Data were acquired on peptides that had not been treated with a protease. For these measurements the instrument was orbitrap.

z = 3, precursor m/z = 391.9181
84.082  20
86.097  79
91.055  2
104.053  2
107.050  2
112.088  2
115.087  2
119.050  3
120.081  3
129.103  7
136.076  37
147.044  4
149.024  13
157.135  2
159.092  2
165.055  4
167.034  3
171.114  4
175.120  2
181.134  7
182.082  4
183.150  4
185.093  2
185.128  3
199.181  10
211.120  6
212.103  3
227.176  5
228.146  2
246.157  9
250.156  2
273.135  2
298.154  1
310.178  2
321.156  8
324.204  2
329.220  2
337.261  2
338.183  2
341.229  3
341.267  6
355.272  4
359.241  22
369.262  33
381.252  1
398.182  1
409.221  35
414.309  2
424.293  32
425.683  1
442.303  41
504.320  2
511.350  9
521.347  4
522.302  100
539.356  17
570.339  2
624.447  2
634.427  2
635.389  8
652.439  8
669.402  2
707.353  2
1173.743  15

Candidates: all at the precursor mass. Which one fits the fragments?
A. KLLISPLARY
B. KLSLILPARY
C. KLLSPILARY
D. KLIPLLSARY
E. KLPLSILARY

Answer: C

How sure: 99%
Assigned peaks:
K-NH3 immonium: 84.082
L/I immonium: 86.097
R-NH3 immonium: 112.088
Y immonium: 136.076
int. LA-CO: 157.135
y1: 182.082
int. SP: 185.093
int. LA: 185.128
int. LL-CO: 199.181
int. LL: 227.176
int. AR: 228.146
y2-NH3: 321.156
b3-H2O: 337.261
y2: 338.183
int. LAR: 341.229
b3: 355.272
y3: 409.221
a4: 414.309
b4-H2O: 424.293
b4: 442.303
b5-H2O: 521.347
y4: 522.302
b5: 539.356
a6: 624.447
b6-H2O: 634.427
y5: 635.389
b6: 652.439
p: 1173.743